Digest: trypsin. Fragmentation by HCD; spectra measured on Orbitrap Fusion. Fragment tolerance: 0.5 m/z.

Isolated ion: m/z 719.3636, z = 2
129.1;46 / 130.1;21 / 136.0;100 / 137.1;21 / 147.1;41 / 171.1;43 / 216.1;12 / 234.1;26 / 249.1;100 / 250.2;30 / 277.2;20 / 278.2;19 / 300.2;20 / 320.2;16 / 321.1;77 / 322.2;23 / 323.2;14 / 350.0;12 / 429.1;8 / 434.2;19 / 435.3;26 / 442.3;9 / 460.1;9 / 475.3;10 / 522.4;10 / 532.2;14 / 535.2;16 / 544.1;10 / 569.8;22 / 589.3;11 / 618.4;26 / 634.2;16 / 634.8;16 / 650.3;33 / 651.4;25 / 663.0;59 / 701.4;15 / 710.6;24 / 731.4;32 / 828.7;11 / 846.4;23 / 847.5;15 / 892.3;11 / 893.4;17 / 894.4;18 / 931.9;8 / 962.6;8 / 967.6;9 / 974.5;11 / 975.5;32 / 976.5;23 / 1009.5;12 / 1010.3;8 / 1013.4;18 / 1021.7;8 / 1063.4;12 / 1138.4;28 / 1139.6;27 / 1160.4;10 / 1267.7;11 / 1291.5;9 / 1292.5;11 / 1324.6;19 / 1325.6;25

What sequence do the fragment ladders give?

The 2+ precursor at m/z 719.3636 corresponds to a neutral mass of 1436.713 Da.

Starting from water plus a proton (19.018), the y series reads from the C-terminus:
y1 147.1: +128.1 = K/Q
y? 618.4: +471.3 = a gap that this step does not resolve
y? 731.4: +113.0 = L/I
y? 846.4: +115.0 = D
y? 975.5: +129.1 = E
y? 1138.4: +162.9 = Y
y? 1267.7: +129.3 = E
y? 1324.6: +56.9 = G
Whole peptide (MH+) minus the last y ion: 113.1 = L/I

b series (read from the N-terminus; start 1.007, a proton):
b2 171.1: +170.1 = possibly A + V, or G + L/I (order not shown)
b3 300.2: +129.1 = E
b? 1063.4: +763.2 = a gap that this step does not resolve
b? 1291.5: +228.1 = possibly D + L/I, or E + V, or M + P, or N + N (order not shown)
Gap between the last b ion and the whole peptide (MH+, less water): 128.2 = K/Q

Between the cleavages of b 1063.4 and y 618.4, by the precursor mass: 243.1 = possibly D + K/Q, or E + N, or G + W, or R + S (order not shown)

What the steps support is LGEYEDL[243.1][228.1](K/Q); they leave the rest open. Read L as L or I.

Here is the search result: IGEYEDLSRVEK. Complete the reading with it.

243.1 Da is SR, whose residues add up to 243.133.
228.1 Da is VE, whose residues add up to 228.111.
The whole peptide comes to 1436.715 Da, against 1436.713 measured.

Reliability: confident
Assigned peaks: 147.1: y1 | 618.4: y5 | 731.4: y6 | 846.4: y7 | 975.5: y8 | 1138.4: y9 | 569.8: y9(2+) | 1267.7: y10 | 1324.6: y11 | 663.0: y11(2+) | 171.1: b2 | 300.2: b3 | 1063.4: b9 | 532.2: b9(2+) | 1291.5: b11 | 129.1: y1-H2O | 435.3: a4 | 710.6: p-H2O(2+) | 136.0: imm Y | 847.5: y7 isotope | 976.5: y8 isotope